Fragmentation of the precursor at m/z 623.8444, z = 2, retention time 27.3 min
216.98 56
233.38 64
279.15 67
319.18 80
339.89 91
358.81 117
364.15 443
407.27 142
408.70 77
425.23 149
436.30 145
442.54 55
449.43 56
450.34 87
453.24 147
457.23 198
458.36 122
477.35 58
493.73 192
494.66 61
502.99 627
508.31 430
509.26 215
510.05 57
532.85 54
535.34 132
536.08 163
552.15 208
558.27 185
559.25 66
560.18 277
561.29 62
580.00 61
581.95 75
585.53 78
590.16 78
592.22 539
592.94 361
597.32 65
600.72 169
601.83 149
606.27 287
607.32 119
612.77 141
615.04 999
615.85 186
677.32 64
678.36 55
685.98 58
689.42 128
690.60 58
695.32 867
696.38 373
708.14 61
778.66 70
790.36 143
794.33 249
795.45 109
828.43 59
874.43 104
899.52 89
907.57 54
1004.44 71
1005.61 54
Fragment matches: 425.23 -> a5, 453.24 -> b5, 457.23 -> y4, 502.99 -> y9++, 508.31 -> b10++, 535.34 -> b6-NH3, 552.15 -> b6, 558.27 -> y5, 559.25 -> y5 M+1, 615.04 -> p-H2O++, 677.32 -> y6-H2O, 689.42 -> b7, 690.60 -> b7 M+1, 695.32 -> y6, 696.38 -> y6 M+1, 790.36 -> b8, 794.33 -> y7, 795.45 -> y7 M+1, 907.57 -> y8, 1004.44 -> y9, 1005.61 -> y9 M+1
Sequence: GANPLVHTPQGR, 0.99
Mods: none; Molecular formula: C53H87N19O16; Calculated mass: 1245.6578 Da; Matched intensity: 49%; Bond coverage: 7 of 11; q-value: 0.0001; Precursor neutral mass: 1245.674 Da

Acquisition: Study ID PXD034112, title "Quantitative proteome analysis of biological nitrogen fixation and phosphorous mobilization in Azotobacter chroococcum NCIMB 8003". Experimental condition: organism: Azotobacter chroococcum; strain: NCIMB 8003; material: cells. Digested with trypsin. Spectra from Orbitrap Fusion, fragmentation method CID. Fragment tolerance: 0.5 m/z.